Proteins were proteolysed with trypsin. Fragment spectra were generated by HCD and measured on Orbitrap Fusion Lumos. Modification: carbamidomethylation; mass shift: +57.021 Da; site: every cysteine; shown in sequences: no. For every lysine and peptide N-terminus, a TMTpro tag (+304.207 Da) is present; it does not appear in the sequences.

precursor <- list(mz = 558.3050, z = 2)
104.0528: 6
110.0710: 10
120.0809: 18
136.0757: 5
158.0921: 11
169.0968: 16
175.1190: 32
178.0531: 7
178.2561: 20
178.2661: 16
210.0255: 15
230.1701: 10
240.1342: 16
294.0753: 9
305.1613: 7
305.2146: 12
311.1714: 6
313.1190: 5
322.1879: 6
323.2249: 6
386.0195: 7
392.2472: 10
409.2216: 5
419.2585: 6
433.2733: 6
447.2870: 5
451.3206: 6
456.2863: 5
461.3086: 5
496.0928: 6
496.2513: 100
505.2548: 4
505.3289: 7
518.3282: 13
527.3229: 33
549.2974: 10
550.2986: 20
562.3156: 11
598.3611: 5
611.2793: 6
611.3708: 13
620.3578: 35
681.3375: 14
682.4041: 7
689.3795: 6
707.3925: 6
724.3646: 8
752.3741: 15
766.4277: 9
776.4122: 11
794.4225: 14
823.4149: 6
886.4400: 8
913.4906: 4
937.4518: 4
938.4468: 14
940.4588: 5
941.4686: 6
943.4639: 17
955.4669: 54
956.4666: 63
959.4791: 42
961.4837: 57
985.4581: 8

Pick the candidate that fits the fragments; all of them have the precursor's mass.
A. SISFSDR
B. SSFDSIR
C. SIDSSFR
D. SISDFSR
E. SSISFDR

C.

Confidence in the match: high
Fragment annotation: imm F 120.08, y1-NH3 158.09, y1 175.12, y2-NH3 305.16, intact tag 305.21, y2 322.19, b1 392.25, y3 409.22, y4 496.25, b2 505.33, precursor-H2O 2+ 549.30, y5 611.28, b3 620.36, b4-H2O 689.38, b4 707.39, y6 724.36, a5 766.43, b5-H2O 776.41, b5 794.42